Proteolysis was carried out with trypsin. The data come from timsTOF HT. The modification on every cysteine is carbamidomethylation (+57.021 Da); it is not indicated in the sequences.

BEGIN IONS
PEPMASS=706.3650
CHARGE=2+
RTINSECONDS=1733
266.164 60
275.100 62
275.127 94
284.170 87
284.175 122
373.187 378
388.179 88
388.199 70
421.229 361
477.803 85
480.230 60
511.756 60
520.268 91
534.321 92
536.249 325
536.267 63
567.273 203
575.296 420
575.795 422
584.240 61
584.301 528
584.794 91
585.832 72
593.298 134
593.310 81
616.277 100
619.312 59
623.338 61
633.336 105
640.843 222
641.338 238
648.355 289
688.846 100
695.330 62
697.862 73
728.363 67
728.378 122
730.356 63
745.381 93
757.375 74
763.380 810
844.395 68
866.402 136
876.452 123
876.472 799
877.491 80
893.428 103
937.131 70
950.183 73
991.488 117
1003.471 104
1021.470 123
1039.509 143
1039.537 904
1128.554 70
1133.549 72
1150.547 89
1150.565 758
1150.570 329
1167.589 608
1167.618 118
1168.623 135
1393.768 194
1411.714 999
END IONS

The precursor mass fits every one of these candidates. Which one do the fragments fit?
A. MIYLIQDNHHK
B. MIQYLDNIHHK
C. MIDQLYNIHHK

B

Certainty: 0.99
Marked peaks: int(HH) = 275.127; y2 = 284.170; b3 = 373.187; y3 = 421.229; y8-NH3++ = 511.756; y8++ = 520.268; y4 = 534.321; b4 = 536.249; y9-H2O++ = 575.296; y9-NH3++ = 575.795; y9++ = 584.301; y10++ = 640.843; y5 = 648.355; y6-H2O = 745.381; y6 = 763.380; y7 = 876.472; b8 = 991.488; y8 = 1039.537; b9 = 1128.554; y9-NH3 = 1150.565; y9 = 1167.589; prec = 1411.714